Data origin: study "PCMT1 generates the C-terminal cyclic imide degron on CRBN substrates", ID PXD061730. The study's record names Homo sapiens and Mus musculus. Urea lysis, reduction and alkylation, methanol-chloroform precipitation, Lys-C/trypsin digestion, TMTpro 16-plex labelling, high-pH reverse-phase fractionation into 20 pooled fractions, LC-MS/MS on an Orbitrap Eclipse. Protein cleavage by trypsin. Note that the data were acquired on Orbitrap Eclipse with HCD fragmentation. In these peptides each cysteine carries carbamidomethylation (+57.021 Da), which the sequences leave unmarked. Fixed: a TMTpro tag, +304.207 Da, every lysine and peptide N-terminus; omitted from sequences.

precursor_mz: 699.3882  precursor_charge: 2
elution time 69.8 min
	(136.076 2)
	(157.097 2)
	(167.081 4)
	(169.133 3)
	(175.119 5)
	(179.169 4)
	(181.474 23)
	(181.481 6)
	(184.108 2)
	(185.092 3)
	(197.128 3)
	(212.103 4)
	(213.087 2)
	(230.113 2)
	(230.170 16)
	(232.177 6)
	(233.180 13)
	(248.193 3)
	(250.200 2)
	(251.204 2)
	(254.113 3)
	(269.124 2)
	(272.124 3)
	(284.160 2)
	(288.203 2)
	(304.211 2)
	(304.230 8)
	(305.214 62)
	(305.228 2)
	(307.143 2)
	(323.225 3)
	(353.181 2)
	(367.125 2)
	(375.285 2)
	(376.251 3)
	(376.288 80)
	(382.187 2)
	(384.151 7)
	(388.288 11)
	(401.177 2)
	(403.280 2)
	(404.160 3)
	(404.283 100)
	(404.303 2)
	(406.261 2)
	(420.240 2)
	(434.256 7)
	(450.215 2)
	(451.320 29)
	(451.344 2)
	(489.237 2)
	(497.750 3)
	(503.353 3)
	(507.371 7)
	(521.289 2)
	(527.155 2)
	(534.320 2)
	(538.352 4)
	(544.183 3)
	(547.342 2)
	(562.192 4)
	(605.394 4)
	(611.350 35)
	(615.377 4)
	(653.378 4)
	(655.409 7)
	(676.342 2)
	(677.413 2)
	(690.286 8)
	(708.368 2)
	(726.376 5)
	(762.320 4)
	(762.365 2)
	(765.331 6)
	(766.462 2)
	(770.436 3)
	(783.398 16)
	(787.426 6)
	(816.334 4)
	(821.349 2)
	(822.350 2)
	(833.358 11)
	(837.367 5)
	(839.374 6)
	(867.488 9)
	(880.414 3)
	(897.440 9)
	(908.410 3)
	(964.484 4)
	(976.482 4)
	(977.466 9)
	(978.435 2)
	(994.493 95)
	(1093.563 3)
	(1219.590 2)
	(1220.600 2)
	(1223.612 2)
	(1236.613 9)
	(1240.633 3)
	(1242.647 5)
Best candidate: VPNGDCK, probability 99%
PTMs: only the fixed ones; Elemental formula: C47[13C]14H102N12[15N]4O18S; Share of listed intensity explained: 61%; Bonds covered: 6 of 6; Neutral mass: 1396.762 Da; Residues whose order the peaks leave open: none
Interpreted peaks: 451.320 [y1]; 611.350 [y2]; 726.376 [y3]; 783.398 [y4]; 897.440 [y5]; 994.493 [y6]; 497.750 [y6 2+]; 404.283 [b1]; 615.377 [b3]; 787.426 [b5]; 708.368 [y3-H2O]; 880.414 [y5-NH3]; 976.482 [y6-H2O]; 977.466 [y6-NH3]; 489.237 [y6-NH3 2+]; 376.288 [a1]; 184.108 [internal-PN-CO]; 212.103 [internal-PN]; 269.124 [internal-PNG]; 384.151 [internal-PNGD]; 544.183 [internal-PNGDC]; 305.214 [whole tag]